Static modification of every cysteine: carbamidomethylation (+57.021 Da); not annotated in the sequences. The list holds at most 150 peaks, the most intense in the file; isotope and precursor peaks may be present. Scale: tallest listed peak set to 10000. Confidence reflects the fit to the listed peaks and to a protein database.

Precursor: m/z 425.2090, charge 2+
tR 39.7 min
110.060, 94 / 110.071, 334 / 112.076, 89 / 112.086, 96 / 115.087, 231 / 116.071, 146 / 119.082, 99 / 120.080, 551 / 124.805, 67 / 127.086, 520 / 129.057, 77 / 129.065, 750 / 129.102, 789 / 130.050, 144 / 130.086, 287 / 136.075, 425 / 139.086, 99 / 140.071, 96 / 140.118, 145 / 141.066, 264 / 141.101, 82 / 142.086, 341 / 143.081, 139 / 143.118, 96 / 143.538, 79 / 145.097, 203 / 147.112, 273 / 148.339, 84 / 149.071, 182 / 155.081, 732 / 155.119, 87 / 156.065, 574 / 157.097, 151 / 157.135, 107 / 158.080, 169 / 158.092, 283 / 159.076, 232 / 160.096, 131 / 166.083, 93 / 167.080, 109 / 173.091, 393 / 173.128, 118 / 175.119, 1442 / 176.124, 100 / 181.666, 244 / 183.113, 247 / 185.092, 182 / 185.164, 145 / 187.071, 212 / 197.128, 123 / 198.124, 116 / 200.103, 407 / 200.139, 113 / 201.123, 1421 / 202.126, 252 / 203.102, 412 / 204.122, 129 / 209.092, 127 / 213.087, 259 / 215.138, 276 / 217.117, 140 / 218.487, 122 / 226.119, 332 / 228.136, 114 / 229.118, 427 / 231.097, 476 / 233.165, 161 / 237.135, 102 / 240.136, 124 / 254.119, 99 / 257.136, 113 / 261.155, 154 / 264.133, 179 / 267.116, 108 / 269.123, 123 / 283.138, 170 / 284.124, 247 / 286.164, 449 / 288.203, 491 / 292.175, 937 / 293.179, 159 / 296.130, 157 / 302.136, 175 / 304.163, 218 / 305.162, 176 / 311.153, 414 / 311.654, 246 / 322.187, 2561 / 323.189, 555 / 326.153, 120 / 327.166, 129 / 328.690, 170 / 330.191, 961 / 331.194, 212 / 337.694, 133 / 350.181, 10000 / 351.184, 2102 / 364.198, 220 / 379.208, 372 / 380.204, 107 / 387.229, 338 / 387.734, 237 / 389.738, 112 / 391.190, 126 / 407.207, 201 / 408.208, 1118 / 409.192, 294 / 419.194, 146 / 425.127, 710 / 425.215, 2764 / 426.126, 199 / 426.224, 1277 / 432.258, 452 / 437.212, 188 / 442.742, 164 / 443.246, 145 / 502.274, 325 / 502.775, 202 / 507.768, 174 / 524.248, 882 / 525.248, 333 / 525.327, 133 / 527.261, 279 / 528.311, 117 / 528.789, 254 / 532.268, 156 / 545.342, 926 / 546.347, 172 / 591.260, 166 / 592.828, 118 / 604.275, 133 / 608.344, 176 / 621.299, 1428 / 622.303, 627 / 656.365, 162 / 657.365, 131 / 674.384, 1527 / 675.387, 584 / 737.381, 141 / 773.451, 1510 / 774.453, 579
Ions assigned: 175.119 y1, 322.187 y2, 437.212 y3, 524.248 y4, 621.299 y5, 311.153 y5²⁺, 229.118 b2, 158.092 y1-NH3, 305.162 y2-NH3, 604.275 y5-NH3, 201.123 a2, 112.086 immonium R-NH3, 120.080 immonium F, 176.124 y1 iso1, 202.126 a2 iso1, 311.654 y5²⁺ iso1, 323.189 y2 iso1, 525.248 y4 iso1, 622.303 y5 iso1
Possible sequences:
- VEPSDFR, high
Molecular formula: C37H56N10O13 | Calculated mass: 848.4028 Da | Precursor mass error: +0.7 ppm | Intensity explained: 20% | Backbone bonds with an ion: 5 of 6 | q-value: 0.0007 | From protein: Hydrolase (Rv3626c, O06381) | Precursor neutral mass: 848.403 Da | Residues whose order the peaks leave open: V1-E2

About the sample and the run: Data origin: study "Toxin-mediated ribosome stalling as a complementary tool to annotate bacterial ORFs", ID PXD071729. The sample was taken from Mycobacterium tuberculosis H37Rv. Proteins were proteolysed with trypsin. Acquisition instrument: Orbitrap Eclipse.